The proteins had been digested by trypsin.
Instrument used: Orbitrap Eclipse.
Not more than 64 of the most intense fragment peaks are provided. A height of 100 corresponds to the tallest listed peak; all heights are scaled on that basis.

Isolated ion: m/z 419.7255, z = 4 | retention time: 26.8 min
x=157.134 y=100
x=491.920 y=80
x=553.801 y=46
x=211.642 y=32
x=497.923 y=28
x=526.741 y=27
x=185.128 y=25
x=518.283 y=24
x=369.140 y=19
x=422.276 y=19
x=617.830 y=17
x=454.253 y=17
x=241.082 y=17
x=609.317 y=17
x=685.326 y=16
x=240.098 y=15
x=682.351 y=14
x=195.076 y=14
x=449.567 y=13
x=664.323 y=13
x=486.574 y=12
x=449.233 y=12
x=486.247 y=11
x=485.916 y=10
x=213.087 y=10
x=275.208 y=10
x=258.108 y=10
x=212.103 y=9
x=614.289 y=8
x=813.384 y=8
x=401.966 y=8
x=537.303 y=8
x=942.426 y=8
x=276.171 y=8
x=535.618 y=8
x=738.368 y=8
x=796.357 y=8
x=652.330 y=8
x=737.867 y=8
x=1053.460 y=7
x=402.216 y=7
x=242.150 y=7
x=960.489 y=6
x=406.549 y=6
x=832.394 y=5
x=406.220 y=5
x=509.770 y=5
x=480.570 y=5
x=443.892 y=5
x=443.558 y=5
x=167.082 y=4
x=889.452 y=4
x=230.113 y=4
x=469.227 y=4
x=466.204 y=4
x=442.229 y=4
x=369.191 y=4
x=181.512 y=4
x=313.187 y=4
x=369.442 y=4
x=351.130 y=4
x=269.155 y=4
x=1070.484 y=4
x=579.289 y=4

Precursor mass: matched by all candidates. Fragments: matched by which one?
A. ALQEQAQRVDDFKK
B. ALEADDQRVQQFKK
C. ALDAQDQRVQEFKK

(A)

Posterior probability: 99%
Peak identities:
157.13  a2
185.13  b2
211.64  y3^2
230.11  internal QE-28
240.10  internal QE-18
242.15  internal LQ
258.11  internal QE
269.16  y4^2
275.21  y2
276.17  internal FK
313.19  b3
401.97  y13^4
402.22  y13^4 iso1
422.28  y3
442.23  b4
454.25  y7^2
497.92  y12^3
509.77  y8-17^2
518.28  y8^2
535.62  y13^3
537.30  y4
553.80  y9^2
609.32  y10-17^2
617.83  y10^2
652.33  y5
682.35  y11^2
737.87  y12-17^2
738.37  y12-17^2 iso1